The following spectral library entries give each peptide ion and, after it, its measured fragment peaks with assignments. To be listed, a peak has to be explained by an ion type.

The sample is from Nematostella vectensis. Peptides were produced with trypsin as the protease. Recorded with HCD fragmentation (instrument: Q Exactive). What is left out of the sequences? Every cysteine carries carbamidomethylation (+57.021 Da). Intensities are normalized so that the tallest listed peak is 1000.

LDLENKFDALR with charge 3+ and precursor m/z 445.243
[102.056, 84] "Imm-E"
[120.081, 523] "Imm-F"
[175.120, 221] "y1"
[201.124, 1000] "a2"
[229.119, 367] "b2"
[288.203, 73] "y2"
[314.208, 252] "a3"
[359.241, 283] "y3"
[375.220, 61] "y6++"
[432.241, 156] "y7++"
[474.269, 240] "y4"
[487.758, 191] "y8-H2O++"
[496.763, 76] "y8++"
[553.306, 278] "y9++"
[601.813, 57] "y10-H2O++"
[602.308, 100] "y10-NH3++"
[610.821, 275] "y10++"
[621.337, 472] "y5"
[749.434, 139] "y6"
[863.479, 179] "y7"
[992.522, 95] "y8"
Certainty: confident

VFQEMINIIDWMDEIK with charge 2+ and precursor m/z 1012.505
[147.114, 205] "y1"
[159.092, 57] "Imm-W"
[219.150, 621] "a2"
[228.135, 156] "int(IN)"
[230.114, 97] "int(QE-CO)"
[247.145, 434] "b2"
[258.110, 613] "int(QE)"
[260.198, 269] "y2"
[261.091, 93] "int(EM)"
[276.135, 446] "int(FQ)"
[341.219, 103] "int(INI)"
[371.231, 104] "y3-H2O"
[374.175, 92] "int(EMI)"
[375.205, 513] "b3"
[389.151, 347] "int(QEM)"
[389.238, 98] "y3"
[405.179, 363] "int(FQE)"
[504.252, 684] "b4"
[536.218, 175] "int(FQEM)"
[635.300, 539] "y5"
[748.374, 182] "b6"
[821.389, 608] "y6"
[862.409, 107] "b7"
[880.422, 131] "y14-H2O++"
[936.413, 632] "y7"
[975.493, 149] "b8"
[1049.501, 964] "y8"
[1088.600, 121] "b9"
[1162.581, 334] "y9"
[1276.630, 1000] "y10"
[1389.721, 609] "y11"
[1502.763, 100] "y12-H2O"
[1520.760, 452] "y12"
[1649.797, 347] "y13"
Certainty: confident

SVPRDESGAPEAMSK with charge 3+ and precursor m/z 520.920
[129.103, 427] "y1-H2O"
[130.087, 66] "y1-NH3"
[147.113, 164] "y1"
[159.113, 1000] "a2"
[187.109, 159] "b2"
[199.108, 46] "int(PE-CO)"
[216.099, 18] "int(SGA)"
[216.135, 47] "y2-H2O"
[227.103, 58] "int(PE)"
[234.146, 123] "y2"
[298.139, 61] "int(APE)"
[331.663, 250] "y6++"
[365.188, 63] "y3"
[436.225, 94] "y4"
[498.232, 44] "int(PRDE)"
[565.268, 41] "y5"
[642.285, 82] "int(PRDESG)"
[662.320, 219] "y6"
[687.822, 547] "y13++"
[828.387, 68] "b8"
[871.426, 44] "a9"
[899.424, 45] "b9"
Certainty: confident

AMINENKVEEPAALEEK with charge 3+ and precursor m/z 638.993
[147.113, 347] "y1"
[175.091, 1000] "a2"
[203.086, 785] "b2"
[258.146, 992] "y2-H2O"
[276.156, 215] "y2"
[298.140, 197] "int(EPA)"
[357.215, 235] "int(KVE)"
[379.209, 365] "y7++"
[387.188, 241] "y3-H2O"
[518.281, 220] "y4"
[589.320, 257] "y5"
[660.362, 276] "y6"
[757.412, 879] "y7"
[800.397, 298] "y14++"
[856.940, 247] "y15++"
[886.460, 225] "y8"
[1015.494, 285] "y9"
[1114.565, 209] "y10"
Certainty: confident

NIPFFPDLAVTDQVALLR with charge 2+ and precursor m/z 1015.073
[175.120, 93] "y1"
[183.114, 21] "int(VT-H2O)"
[183.150, 51] "int(IP-CO)"
[200.140, 376] "a2"
[201.124, 23] "int(VT)"
[211.145, 33] "int(IP)"
[213.087, 62] "int(PD)"
[217.135, 285] "int(PF-CO)"
[228.135, 144] "b2"
[245.130, 848] "int(PF)"
[288.203, 24] "y2"
[325.190, 24] "b3"
[326.173, 55] "int(PDL)"
[392.198, 416] "int(PFF)"
[397.211, 24] "int(PDLA)"
[472.325, 22] "y4"
[591.331, 55] "a5"
[602.305, 22] "b5-NH3"
[604.283, 27] "int(PFFPD)"
[619.326, 68] "b5"
[699.457, 89] "y6"
[705.904, 74] "y13++"
[779.438, 83] "y14++"
[779.940, 114] "y14++ M+1"
[814.493, 45] "y7"
[901.497, 188] "y16++"
[915.531, 177] "y8"
[1085.642, 178] "y10"
[1198.717, 92] "y11"
[1313.749, 57] "y12"
[1410.802, 1000] "y13"
[1557.882, 127] "y14"
[1704.942, 27] "y15"
[1802.007, 110] "y16"
Certainty: fairly confident